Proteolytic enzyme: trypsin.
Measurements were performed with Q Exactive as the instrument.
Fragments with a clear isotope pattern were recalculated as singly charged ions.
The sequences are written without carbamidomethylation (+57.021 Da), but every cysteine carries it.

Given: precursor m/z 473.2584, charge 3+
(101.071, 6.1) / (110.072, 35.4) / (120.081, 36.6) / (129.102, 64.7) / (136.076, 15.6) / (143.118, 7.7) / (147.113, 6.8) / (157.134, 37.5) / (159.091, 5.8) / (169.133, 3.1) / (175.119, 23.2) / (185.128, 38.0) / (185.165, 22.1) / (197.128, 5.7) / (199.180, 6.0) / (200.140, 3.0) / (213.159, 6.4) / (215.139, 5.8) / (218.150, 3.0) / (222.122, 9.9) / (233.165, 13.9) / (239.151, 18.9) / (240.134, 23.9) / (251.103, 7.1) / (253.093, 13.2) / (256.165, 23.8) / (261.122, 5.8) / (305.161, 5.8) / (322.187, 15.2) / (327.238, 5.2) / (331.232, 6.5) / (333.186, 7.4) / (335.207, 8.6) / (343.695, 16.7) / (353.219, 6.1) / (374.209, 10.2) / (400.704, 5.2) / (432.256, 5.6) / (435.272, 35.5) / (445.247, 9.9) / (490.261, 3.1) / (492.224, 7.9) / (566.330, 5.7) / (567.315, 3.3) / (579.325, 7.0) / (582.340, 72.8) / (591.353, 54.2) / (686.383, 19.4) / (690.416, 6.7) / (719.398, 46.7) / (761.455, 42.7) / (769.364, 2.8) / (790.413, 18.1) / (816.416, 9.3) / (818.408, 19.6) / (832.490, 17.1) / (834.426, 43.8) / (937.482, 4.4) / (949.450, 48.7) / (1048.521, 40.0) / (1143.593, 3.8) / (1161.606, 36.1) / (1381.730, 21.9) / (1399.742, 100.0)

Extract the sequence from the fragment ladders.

In neutral form, the 3+ precursor at m/z 473.2584 has a mass of 1416.753 Da.

y series, read from the C-terminus, beginning at water plus a proton (19.018):
y1 175.119: +156.101 = R
y2 322.187: +147.068 = F
y3 435.272: +113.085 = L/I
y4 582.340: +147.068 = F
y5 719.398: +137.058 = H
y6 834.426: +115.028 = D
y7 949.450: +115.024 = D
y8 1048.521: +99.071 = V
y9 1161.606: +113.085 = L/I
Subtracting the last y ion from MH+: 256.15 = perhaps K + Q (order unknown)

From these steps alone: <256.15>LVDDHFLFR. Mass does not tell L from I, so L stands for either.

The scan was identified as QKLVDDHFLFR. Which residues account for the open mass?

QK weighs 256.154, for the gap of 256.15.
Total: 1416.751 Da calculated, 1416.753 Da from the precursor.

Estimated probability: 99%
Peak annotations: 175.119 y1; 322.187 y2; 435.272 y3; 582.340 y4; 719.398 y5; 834.426 y6; 949.450 y7; 1048.521 y8; 1161.606 y9; 305.161 y2-NH3; 816.416 y6-H2O; 1143.593 y9-H2O; 239.151 b2-H2O; 240.134 b2-NH3; 120.081 b2-H2O++; 353.219 b3-NH3; 566.330 b5-H2O; 567.315 b5-NH3; 818.408 b7-H2O; 101.071 a1; 185.165 int. LV-CO; 213.159 int. LV; 253.093 int. DH; 110.072 imm(H)